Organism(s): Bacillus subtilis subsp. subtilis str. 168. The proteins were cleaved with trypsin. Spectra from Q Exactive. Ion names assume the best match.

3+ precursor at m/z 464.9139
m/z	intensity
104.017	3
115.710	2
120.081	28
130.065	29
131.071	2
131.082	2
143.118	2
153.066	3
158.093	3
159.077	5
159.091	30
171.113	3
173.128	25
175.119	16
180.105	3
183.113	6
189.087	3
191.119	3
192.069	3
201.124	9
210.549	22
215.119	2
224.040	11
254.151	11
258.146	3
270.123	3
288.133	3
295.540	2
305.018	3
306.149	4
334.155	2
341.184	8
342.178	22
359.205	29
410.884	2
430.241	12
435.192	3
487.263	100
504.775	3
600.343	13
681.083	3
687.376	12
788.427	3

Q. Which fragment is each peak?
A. 120.081 -> F immonium; 131.082 -> int(SA-CO); 143.118 -> int(LG-CO); 158.093 -> y1-NH3; 159.077 -> int(SA); 159.091 -> W immonium; 171.113 -> int(LG); 173.128 -> a2; 175.119 -> y1; 180.105 -> y3^2; 183.113 -> b2-H2O; 189.087 -> int(TS); 201.124 -> b2; 254.151 -> b3-H2O; 258.146 -> int(SLG); 270.123 -> int(WT-H2O); 288.133 -> int(WT); 334.155 -> int(FW); 342.178 -> y3-NH3; 359.205 -> y3; 430.241 -> y4; 487.263 -> y5; 600.343 -> y6; 687.376 -> y7; 788.427 -> y8

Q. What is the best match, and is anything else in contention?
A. LSAFWTSLGAPSR, probability 99%